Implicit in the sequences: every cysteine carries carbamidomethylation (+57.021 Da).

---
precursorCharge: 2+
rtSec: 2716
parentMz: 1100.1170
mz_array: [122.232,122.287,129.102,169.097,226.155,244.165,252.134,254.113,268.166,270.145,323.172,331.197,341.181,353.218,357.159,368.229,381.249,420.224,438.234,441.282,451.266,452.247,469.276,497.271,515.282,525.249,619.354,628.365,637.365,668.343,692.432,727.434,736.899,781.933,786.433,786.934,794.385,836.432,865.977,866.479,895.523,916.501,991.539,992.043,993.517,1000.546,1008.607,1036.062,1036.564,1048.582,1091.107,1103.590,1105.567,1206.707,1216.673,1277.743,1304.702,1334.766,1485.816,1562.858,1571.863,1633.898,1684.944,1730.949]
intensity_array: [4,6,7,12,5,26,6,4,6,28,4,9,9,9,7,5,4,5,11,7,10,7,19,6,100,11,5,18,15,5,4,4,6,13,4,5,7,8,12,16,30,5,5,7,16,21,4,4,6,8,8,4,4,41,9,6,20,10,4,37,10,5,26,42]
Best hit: KAPATPAPMGAPTLPAVIPSSPK
Est. probability: 99%
Alternatives: none
Elemental formula: C100H167N25O28S
Theoretical neutral mass: 2198.2133 Da
Share of listed intensity explained: 88%
Measured neutral mass: 2198.219 Da
Identified fragments: y1-H2O = 129.10 | internal AP = 169.10 | y2-H2O = 226.16 | y2 = 244.17 | internal PAT-H2O = 252.13 | internal PAV = 268.17 | internal PAT = 270.15 | y3 = 331.20 | internal APAT = 341.18 | internal APMG = 357.16 | b4 = 368.23 | internal LPAV = 381.25 | internal PATPA = 438.23 | a5 = 441.28 | b5-H2O = 451.27 | b5-NH3 = 452.25 | b5 = 469.28 | y5 = 515.28 | internal PAPMGA = 525.25 | b7-H2O = 619.35 | y6 = 628.37 | b7 = 637.37 | y7 = 727.43 | b16 2+ = 736.90 | y16 2+ = 781.93 | b17 2+ = 786.43 | b17 2+ isotope = 786.93 | y18 2+ = 865.98 | y18 2+ isotope = 866.48 | y9 = 895.52 | y19 2+ = 916.50 | y21-H2O 2+ = 991.54 | y21-H2O 2+ isotope = 992.04 | b11 = 993.52 | y21 2+ = 1000.55 | y10 = 1008.61 | y22 2+ = 1036.06 | y22 2+ isotope = 1036.56 | parent-H2O 2+ = 1091.11 | y12 = 1206.71 | y13 = 1277.74 | b14 = 1304.70 | y14 = 1334.77 | y16 = 1562.86 | b17 = 1571.86 | y17 = 1633.90 | b18 = 1684.94 | y18 = 1730.95

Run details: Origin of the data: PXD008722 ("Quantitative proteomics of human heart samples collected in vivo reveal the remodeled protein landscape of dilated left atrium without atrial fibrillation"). Sample source (organism): Homo sapiens. Digest: trypsin. The instrument was Q Exactive, and the fragmentation method was HCD.